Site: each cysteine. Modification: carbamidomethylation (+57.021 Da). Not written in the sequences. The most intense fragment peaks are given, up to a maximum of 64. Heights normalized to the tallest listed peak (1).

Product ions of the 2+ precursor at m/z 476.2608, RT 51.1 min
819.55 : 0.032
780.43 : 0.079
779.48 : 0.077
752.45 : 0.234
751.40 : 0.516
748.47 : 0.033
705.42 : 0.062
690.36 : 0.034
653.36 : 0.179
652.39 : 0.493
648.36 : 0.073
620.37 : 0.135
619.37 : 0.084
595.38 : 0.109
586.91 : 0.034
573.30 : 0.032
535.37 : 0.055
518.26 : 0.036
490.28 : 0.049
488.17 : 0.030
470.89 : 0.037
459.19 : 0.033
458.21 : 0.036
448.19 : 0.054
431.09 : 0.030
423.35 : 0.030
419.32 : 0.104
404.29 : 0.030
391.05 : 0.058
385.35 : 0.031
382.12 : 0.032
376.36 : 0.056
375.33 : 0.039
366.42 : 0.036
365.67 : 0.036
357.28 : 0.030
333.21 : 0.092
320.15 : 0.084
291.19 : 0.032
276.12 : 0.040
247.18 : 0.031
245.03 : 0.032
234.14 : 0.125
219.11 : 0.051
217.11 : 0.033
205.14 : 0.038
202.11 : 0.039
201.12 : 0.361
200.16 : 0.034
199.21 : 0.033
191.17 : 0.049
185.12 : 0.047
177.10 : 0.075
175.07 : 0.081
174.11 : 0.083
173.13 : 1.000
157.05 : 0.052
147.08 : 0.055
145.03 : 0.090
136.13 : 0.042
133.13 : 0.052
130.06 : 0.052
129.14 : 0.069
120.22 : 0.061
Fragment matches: y1 +K at 147.08, y2 +S at 234.14, y3 +V at 333.21, y4 +D at 448.19, y5 +F at 595.38, y6 +G at 652.39, y7 +V at 751.40, b2 +SL at 201.12, b4 +VG at 357.28, b6 +FD at 619.37, y1-H2O at 129.14, y2-NH3 at 217.11, a2 at 173.13, a7 at 690.36, imm(F) at 120.22, y6 isotope at 653.36, y7 isotope at 752.45
Proposed peptide: SLVGFDVSK, probability 99%
Mods: none
Cleavages seen: 7 of 8
Measured neutral mass: 950.507 Da
Order not shown by the fragments: S1-L2

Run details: Protease for the digest: trypsin. Which instrument and fragmentation? Orbitrap Fusion and HCD. Low-resolution MS/MS; allow 0.5 m/z on fragment masses.